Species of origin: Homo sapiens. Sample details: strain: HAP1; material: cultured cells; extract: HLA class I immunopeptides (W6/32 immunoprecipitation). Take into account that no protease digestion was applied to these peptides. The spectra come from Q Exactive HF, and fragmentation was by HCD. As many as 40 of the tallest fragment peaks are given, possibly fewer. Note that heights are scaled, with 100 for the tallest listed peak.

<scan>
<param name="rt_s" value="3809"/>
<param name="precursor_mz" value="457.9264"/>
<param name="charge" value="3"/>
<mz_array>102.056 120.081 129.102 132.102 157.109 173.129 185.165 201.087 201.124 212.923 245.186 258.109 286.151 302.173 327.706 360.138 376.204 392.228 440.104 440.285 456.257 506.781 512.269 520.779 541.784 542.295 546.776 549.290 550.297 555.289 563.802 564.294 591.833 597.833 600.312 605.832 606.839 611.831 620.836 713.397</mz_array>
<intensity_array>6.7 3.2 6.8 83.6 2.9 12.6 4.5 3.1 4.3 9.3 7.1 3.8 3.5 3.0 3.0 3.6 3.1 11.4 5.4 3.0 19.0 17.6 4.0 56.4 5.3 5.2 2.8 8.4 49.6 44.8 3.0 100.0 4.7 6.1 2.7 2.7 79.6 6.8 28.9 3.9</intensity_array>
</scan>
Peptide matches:
  RELRVEQESLL (99%)
Mods: none; Chemical formula: C58H102N18O20; Matched intensity: 62%; Source protein: Ataxin-10 (ATXN10, Q9UBB4); Location: 119-129; Residues the ladder does not order: R1-E2, L3-V5
Fragment matches:
564.294  b9^2+
132.102  y1
520.779  b8^2+
555.289  b9-H2O^2+
620.836  b10^2+
456.257  b7^2+
173.129  internal SL-CO
392.228  b6^2+
245.186  y2
611.831  b10-H2O^2+
102.056  Imm-E
201.124  internal SL
512.269  b8-NH3^2+
258.109  internal EQ
286.151  b2
327.706  b5^2+